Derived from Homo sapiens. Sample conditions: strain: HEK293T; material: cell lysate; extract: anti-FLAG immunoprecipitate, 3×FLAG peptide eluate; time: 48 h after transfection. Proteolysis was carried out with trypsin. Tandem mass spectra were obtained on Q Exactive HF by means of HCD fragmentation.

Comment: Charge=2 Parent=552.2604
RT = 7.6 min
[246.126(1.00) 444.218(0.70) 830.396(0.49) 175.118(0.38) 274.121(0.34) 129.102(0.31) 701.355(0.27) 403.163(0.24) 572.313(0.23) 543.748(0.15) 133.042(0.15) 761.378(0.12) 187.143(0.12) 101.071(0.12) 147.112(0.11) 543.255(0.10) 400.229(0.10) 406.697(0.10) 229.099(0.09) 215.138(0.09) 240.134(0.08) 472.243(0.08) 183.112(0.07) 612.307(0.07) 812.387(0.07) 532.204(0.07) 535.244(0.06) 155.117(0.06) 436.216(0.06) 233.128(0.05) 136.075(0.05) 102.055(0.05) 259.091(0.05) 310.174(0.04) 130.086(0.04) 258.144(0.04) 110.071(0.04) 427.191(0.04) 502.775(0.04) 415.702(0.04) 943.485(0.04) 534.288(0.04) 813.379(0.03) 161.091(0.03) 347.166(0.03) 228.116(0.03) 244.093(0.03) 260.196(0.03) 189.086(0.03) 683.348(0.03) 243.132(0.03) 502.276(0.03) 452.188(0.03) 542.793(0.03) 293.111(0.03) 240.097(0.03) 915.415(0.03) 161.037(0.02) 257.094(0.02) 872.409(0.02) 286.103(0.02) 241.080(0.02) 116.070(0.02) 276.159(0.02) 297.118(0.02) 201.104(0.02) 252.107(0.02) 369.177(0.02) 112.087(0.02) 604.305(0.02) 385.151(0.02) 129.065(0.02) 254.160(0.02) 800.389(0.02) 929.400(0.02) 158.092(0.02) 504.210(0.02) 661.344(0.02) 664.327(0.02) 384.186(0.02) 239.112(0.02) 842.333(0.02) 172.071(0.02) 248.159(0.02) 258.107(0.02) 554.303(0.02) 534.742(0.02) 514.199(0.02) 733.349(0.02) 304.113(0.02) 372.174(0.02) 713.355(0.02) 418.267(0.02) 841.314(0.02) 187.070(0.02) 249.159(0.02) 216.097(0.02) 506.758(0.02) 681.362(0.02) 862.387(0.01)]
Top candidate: C(cam)LEEKPGDR (0.99)
Calculated mass: 1102.5077 Da; Precursor mass error: -1.3 ppm; Matched intensity: 66%; Bond coverage: 7 of 8; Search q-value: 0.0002; Source protein: Large ribosomal subunit protein uL2 (RPL8, P62917); Species: Homo sapiens; Observed mass: 1102.506 Da; Cleavage: one end was not made by the enzyme; Stretches of unproven order: G7-D8
Marked peaks:
Imm-E	102.055
Imm-R-NH3	112.087
a1	133.042
y1-NH3	158.092
y1	175.118
internal LE-CO	215.138
internal EK-H2O	240.134
internal EE-H2O	241.080
internal LE	243.132
a2	246.126
internal EK	258.144
internal EE	259.091
b2	274.121
y3	347.166
internal LEE	372.174
b3-H2O	385.151
b3	403.163
y7-H2O 2+	406.697
y7 2+	415.702
y4-NH3	427.191
y4	444.218
y8 2+	472.243
a4	504.210
b4-H2O	514.199
b4	532.204
precursor-H2O 2+	543.255
precursor-NH3 2+	543.748
y5-H2O	554.303
y5	572.313
y6-H2O	683.348
y6	701.355
y7-H2O	812.387
y7	830.396
b8	929.400
y8	943.485